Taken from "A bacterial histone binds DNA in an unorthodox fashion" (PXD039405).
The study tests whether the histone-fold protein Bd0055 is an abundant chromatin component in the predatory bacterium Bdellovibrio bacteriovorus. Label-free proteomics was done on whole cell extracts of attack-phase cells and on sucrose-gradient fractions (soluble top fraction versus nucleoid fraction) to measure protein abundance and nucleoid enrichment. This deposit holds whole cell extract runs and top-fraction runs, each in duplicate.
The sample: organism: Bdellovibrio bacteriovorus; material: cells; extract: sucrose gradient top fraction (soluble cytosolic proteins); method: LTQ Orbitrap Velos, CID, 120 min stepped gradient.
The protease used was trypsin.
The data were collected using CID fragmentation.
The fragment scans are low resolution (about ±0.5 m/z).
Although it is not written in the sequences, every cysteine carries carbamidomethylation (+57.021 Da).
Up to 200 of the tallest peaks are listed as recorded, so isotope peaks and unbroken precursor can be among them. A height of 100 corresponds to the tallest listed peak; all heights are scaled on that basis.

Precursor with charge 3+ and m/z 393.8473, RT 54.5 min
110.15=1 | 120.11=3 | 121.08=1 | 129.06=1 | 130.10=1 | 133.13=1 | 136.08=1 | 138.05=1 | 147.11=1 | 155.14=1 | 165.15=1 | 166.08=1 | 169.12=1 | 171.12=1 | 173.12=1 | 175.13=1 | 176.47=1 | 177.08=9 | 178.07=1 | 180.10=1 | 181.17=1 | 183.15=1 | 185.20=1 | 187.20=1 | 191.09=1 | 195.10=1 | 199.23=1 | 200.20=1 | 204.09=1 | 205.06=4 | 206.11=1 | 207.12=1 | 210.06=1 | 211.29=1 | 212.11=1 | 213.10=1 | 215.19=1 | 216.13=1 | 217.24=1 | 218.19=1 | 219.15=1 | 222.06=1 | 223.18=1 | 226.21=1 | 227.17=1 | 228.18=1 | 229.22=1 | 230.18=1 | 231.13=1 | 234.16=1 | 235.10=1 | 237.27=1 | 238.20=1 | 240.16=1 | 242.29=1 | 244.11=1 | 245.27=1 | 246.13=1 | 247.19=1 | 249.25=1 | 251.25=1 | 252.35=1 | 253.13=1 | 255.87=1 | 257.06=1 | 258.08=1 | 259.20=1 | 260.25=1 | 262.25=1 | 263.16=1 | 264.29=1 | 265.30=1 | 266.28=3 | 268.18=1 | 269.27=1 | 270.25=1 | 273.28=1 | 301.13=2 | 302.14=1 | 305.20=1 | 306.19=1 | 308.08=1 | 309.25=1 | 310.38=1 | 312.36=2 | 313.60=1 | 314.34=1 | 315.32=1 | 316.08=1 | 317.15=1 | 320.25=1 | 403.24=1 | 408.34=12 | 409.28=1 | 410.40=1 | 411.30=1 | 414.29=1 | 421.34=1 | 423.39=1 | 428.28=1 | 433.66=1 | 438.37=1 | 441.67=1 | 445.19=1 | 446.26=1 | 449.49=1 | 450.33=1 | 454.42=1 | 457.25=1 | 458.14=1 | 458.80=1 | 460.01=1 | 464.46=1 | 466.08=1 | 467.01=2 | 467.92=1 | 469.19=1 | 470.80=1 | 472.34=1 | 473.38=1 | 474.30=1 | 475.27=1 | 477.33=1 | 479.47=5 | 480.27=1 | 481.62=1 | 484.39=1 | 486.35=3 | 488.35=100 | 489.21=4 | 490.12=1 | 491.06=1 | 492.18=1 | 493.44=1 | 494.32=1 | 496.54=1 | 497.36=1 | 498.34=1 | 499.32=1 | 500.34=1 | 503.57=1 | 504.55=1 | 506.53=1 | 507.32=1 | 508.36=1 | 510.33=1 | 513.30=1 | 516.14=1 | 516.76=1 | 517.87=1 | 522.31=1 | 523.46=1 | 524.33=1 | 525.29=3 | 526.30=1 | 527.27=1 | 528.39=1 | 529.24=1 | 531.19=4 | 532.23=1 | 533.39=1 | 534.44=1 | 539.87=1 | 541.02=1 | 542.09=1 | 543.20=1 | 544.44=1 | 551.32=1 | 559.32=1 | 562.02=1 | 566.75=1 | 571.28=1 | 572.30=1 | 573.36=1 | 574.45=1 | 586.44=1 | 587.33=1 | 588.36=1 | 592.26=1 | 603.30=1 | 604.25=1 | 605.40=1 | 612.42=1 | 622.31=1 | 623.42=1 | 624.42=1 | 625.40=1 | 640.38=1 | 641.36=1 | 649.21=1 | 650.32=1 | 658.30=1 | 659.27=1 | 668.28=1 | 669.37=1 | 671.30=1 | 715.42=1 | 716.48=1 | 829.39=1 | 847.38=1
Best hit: GFCFHPESAK [strong]
Elemental formula: C53H74N14O15S
Precursor error: +1.9 ppm
Bonds covered: 3 of 9
Residues the ladder does not order: G1-F2, F4-H5, P6-K10
Peak labels:
y8 2+	488.35
y7 2+	408.34
a2	177.08
y5	531.19
b2	205.06
imm(F)	120.11
y5 2+	266.28
y5 isotope	532.23